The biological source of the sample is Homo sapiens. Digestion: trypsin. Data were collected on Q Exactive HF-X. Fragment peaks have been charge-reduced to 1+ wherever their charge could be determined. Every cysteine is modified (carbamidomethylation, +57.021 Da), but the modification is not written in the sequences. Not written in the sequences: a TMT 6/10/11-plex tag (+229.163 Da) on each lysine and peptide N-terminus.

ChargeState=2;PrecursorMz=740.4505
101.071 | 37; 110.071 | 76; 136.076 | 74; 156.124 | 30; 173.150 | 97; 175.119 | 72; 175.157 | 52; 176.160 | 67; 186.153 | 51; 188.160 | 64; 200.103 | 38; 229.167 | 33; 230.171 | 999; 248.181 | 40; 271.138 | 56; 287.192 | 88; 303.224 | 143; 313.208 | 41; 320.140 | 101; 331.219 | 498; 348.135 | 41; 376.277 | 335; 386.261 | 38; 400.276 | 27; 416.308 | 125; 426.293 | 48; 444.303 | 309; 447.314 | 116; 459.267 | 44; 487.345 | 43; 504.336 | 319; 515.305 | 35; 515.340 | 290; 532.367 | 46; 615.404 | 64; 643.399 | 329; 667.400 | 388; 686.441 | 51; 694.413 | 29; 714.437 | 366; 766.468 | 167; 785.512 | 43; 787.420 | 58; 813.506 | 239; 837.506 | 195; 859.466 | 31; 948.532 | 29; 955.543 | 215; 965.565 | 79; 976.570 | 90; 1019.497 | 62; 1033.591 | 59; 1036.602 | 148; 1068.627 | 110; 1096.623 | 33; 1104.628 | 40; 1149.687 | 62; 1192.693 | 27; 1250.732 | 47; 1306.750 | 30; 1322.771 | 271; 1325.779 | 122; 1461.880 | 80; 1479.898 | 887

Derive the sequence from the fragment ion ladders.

Precursor m/z 740.4505, charge 2+, neutral mass 1478.886 Da.

Take water plus a proton (19.018) as the start and read the y series from the C-terminus:
y1 376.277: +357.259 = K(+229.16)
y2 447.314: +71.037 = A
y3 504.336: +57.022 = G
y4 667.400: +163.064 = Y
y5 766.468: +99.068 = V
y6 837.506: +71.038 = A
y7 965.565: +128.059 = Q
y8 1036.602: +71.037 = A
y9 1149.687: +113.085 = L/I
Gap from the last y ion to MH+: 330.21 = T with the terminal +229.16

b-ion ladder, read starting at the N-terminus, from a single proton (1.007):
b1 331.219: +330.212 = T with the terminal +229.16
b2 444.303: +113.084 = L/I
b3 515.340: +71.037 = A
b4 643.399: +128.059 = Q
b5 714.437: +71.038 = A
b6 813.506: +99.069 = V
b7 976.570: +163.064 = Y
b8 1033.591: +57.021 = G
b9 1104.628: +71.037 = A
Spacing between the final b ion and MH+ minus water: 357.26 = K(+229.16)

It matches TIAQAVYGAK, which is 1478.886 Da by calculation. The steps do not tell L from I, so the letters chosen there are not shown by the ladders.

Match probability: 99%
Marked peaks:
immonium Q	101.071
immonium Y	136.076
int AQ	200.103
tag ion	230.171
int AQA	271.138
a1+	303.224
b1+	331.219
y1+	376.277
a2+	416.308
b2-H2O+	426.293
b2+	444.303
y2+	447.314
a3+	487.345
y3+	504.336
b3+	515.340
a4+	615.404
b4+	643.399
y4+	667.400
a5+	686.441
b5+	714.437
y5+	766.468
a6+	785.512
b6+	813.506
y6+	837.506
y7-NH3+	948.532
y7+	965.565
b7+	976.570
b8+	1033.591
y8+	1036.602
b9+	1104.628
y9+	1149.687
precursor+	1479.898